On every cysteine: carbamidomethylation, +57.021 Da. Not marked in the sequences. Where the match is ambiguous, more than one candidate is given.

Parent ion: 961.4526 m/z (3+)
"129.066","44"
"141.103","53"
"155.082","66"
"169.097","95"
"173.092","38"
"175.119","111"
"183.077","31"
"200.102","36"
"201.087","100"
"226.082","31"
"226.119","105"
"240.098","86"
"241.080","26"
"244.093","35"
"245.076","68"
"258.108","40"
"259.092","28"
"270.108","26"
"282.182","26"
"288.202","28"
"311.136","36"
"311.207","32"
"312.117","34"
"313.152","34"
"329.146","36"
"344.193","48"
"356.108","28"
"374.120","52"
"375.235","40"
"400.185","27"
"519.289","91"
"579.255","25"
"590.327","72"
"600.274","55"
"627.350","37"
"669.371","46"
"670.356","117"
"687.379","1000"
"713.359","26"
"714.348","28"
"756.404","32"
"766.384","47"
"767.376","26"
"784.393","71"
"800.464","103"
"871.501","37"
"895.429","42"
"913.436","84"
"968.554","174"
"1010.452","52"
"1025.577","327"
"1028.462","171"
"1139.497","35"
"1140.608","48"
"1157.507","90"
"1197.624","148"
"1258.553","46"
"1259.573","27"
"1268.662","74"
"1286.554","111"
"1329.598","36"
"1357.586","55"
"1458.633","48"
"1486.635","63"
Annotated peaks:
175.119 y1 +R
288.202 y2 +L
375.235 y3 +S
519.289 y5 +GS
590.327 y6 +A
687.379 y7 +P
344.193 y7++
800.464 y8 +L
871.501 y9 +A
968.554 y10 +P
1025.577 y11 +G
1140.608 y12 +D
1197.624 y13 +G
1268.662 y14 +A
244.093 b2 +EN
600.274 b5 +AER
713.359 b6 +L
784.393 b7 +A
913.436 b8 +E
1028.462 b9 +D
1157.507 b10 +E
579.255 b10++
1286.554 b11 +E
1357.586 b12 +A
1486.635 b13 +E
669.371 y7-H2O
670.356 y7-NH3
226.082 b2-H2O
766.384 b7-H2O
767.376 b7-NH3
895.429 b8-H2O
1010.452 b9-H2O
1139.497 b10-H2O
756.404 a7
1258.553 a11
1329.598 a12
1458.633 a13
129.066 int. AG
141.103 int. PA-CO
155.082 int. GP
169.097 int. PA
173.092 int. AE-CO
183.077 int. AE-H2O
200.102 int. QA
201.087 int. AE
226.119 int. GPA
240.098 int. EQ-H2O
241.080 int. EE-H2O
245.076 int. ED
258.108 int. EQ
259.092 int. EE
270.108 int. DGP
282.182 int. PAL
311.136 int. AEQ-H2O
313.152 int. PAGS
329.146 int. AEQ
356.108 int. EDE-H2O
374.120 int. EDE
400.185 int. AEQA
Match: ENAERLAEDEEAEQAGDGPALPAGSSLR - almost certain, 99%
Elemental formula: C117H188N36O49
Error: +1.2 ppm
Matched intensity: 97%

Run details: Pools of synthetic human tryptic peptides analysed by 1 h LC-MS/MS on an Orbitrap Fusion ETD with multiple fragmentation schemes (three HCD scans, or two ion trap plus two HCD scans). Conditions of this sample: run type: standard. Fragmentation was carried out by HCD. No biological sample was used; the peptides were synthesised.